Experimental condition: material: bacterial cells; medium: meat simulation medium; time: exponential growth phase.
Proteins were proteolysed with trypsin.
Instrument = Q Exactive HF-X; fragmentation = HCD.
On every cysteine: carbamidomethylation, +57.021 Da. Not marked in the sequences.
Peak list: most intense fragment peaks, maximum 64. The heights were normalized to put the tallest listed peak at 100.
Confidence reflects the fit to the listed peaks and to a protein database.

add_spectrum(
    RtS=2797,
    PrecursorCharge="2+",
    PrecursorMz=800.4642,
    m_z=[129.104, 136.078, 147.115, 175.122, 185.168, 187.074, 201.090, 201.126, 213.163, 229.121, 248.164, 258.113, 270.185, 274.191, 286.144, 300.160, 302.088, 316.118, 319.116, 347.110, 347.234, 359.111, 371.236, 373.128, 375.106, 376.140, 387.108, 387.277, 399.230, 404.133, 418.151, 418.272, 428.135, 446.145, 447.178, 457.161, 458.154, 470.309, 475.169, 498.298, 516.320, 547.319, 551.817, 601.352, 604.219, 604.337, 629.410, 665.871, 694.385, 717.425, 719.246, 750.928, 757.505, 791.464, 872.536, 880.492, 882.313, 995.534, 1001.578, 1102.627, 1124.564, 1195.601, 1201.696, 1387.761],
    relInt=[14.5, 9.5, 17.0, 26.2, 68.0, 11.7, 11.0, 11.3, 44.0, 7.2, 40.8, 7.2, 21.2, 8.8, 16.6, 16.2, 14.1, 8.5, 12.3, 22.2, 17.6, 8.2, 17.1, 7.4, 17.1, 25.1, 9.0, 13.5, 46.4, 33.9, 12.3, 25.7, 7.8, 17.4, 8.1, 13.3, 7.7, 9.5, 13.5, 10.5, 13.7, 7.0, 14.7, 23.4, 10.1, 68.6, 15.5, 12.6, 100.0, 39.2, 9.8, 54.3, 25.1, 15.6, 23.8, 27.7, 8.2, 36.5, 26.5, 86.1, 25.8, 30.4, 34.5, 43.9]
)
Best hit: VLGEVTEDKLEIVR
Match probability: 0.99
Also possible: -
Calculated mass: 1598.8879 Da
Mass error: +16.2 ppm
Explained intensity: 55%
Taxon: Brochothrix thermosphacta
Precursor neutral mass: 1598.914 Da
Explained peaks: y_1 175.12 | a_2 185.17 | internal GE 187.07 | internal VT 201.13 | b_2 213.16 | internal EV 229.12 | b_3 270.19 | y_2 274.19 | internal GEV 286.14 | internal LGE 300.16 | a_4 371.24 | y_3 387.28 | b_4 399.23 | b_5 498.30 | y_4 516.32 | y_9++ 551.82 | y_10++ 601.35 | y_5 629.41 | y_11++ 665.87 | y_12++ 694.39 | y_13++ 750.93 | y_6 757.51 | precursor-H2O++ 791.46 | y_7 872.54 | y_8 1001.58 | y_9 1102.63 | y_10 1201.70 | y_12 1387.76